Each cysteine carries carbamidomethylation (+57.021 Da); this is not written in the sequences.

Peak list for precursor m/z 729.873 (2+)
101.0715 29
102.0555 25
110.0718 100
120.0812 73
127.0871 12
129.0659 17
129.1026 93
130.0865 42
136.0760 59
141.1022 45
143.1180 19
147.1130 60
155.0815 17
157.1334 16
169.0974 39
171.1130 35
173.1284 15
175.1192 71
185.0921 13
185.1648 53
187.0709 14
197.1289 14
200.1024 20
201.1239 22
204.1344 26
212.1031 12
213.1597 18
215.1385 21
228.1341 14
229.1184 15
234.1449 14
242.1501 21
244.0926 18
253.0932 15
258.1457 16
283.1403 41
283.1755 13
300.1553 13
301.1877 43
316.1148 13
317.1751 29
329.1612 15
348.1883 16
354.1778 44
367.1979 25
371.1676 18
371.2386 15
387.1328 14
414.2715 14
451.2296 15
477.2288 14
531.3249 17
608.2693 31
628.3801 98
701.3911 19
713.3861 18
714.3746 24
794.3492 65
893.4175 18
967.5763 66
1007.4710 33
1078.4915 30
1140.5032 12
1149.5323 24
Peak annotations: y1 at 147.1130, y2 at 234.1449, y3 at 348.1883, y4 at 477.2288, y5 at 608.2693, y6 at 794.3492, y7 at 893.4175, y9 at 1078.4915, y10 at 1149.5323, b2 at 213.1597, y1-H2O at 129.1026, y1-NH3 at 130.0865, a2 at 185.1648, internal PAN at 283.1403, internal PANA at 354.1778, imm. E at 102.0555
ID: VLPANAVWMENSK
Certainty: firm
Also possible: -
Mods: none | Chemical formula: C65H103N17O19S | Theoretical neutral mass: 1457.7337 Da | Bond coverage: 10 of 12 | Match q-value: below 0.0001 | Observed mass: 1457.731 Da | Residues the ladder does not order: V1-L2, N5-A6

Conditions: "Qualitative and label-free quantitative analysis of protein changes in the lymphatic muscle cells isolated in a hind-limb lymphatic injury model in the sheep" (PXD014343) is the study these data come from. The sample originates from Ovis aries. Peptides were generated by digestion with trypsin. Mass spectrometer: Q Exactive.